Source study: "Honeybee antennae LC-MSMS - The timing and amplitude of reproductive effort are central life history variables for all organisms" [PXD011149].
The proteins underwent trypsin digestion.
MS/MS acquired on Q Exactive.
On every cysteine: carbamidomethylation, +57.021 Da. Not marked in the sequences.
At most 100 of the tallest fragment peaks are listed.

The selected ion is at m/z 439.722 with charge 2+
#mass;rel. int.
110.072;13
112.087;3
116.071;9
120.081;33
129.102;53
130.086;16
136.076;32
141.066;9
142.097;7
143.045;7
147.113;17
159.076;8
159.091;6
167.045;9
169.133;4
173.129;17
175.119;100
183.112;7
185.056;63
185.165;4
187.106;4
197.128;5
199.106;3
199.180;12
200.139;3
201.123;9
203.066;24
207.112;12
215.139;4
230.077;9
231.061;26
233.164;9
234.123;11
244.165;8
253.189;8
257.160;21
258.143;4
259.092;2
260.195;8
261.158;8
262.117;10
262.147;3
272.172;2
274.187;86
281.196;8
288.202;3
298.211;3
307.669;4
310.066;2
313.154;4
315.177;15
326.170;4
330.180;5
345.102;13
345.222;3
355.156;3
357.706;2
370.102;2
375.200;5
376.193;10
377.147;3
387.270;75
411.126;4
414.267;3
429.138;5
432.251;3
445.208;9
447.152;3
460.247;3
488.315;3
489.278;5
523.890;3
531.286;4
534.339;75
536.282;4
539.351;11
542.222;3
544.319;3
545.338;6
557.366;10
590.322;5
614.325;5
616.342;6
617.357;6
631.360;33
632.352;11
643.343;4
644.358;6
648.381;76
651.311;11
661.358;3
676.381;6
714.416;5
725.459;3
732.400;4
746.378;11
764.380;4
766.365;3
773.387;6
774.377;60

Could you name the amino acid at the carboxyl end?
The residue is arginine (R).

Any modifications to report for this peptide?
No modification to report.

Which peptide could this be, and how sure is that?
DDNFIVR
Probability: 99%

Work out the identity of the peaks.
112.087 = immonium R-NH3; 120.081 = immonium F; 175.119 = y1; 203.066 = a2; 230.077 = int(DN); 231.061 = b2; 233.164 = int(FI-CO); 234.123 = int(NF-CO); 257.160 = y2-NH3; 261.158 = int(FI); 262.117 = int(NF); 274.187 = y2; 345.102 = b3; 375.200 = int(NFI); 377.147 = int(DNF); 387.270 = y3; 534.339 = y4; 631.360 = y5-NH3; 648.381 = y5; 746.378 = y6-NH3